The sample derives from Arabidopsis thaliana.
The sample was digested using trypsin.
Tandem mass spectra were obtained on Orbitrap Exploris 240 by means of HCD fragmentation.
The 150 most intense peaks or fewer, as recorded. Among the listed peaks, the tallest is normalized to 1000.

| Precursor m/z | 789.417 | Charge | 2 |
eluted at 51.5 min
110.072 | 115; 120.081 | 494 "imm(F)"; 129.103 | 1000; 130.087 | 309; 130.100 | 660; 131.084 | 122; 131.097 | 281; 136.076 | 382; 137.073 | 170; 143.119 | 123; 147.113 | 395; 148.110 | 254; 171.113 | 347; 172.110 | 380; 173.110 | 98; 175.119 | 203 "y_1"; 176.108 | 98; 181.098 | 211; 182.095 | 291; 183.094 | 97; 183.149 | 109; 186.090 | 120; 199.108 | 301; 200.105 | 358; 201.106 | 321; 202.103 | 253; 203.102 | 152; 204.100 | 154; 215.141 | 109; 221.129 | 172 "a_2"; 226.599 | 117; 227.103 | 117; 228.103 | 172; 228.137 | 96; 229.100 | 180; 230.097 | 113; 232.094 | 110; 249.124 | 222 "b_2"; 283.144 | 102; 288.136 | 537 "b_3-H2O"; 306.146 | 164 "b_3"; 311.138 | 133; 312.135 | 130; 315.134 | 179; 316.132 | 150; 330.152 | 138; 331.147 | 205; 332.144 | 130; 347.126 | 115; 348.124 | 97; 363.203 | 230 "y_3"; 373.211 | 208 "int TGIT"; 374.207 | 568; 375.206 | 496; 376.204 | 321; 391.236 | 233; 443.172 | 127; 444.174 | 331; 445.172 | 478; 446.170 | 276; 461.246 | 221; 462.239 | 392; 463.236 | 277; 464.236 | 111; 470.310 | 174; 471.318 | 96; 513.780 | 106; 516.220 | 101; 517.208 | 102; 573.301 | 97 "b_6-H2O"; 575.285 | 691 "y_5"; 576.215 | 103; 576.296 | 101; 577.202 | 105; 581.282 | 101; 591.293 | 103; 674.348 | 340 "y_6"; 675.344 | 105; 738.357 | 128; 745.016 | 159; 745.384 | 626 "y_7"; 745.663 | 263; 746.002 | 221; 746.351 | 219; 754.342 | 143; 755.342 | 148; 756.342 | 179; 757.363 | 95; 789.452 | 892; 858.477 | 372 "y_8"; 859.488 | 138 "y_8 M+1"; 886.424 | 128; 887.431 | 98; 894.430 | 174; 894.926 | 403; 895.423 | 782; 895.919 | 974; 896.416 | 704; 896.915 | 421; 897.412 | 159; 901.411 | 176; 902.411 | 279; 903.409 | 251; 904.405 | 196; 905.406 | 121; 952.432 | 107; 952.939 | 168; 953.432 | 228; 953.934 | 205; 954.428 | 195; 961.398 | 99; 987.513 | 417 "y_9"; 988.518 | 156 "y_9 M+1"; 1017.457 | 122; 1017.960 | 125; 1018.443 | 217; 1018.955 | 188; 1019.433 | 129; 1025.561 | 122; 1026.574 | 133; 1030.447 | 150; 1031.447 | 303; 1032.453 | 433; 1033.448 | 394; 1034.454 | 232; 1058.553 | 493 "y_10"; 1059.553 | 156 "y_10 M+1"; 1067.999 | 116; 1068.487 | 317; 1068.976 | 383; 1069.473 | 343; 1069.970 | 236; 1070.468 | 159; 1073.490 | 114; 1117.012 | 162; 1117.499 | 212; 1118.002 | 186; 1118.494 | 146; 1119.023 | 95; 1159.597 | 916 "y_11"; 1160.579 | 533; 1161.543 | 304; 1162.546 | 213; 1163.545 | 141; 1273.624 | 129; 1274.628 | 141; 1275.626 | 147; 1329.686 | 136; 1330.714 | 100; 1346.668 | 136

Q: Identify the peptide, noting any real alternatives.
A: FTGITAELAVPDSTR
ID confidence: 99%

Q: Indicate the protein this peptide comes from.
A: DEAD-box ATP-dependent RNA helicase 38 (RH38, Q93ZG7), residues 188 to 202 (other genes whose proteins hold it: 3).

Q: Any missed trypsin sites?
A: No missed cleavages.

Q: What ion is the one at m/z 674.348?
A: Peak m/z 674.348 -> y_6: the last 6 residues (VPDSTR), charge 1+.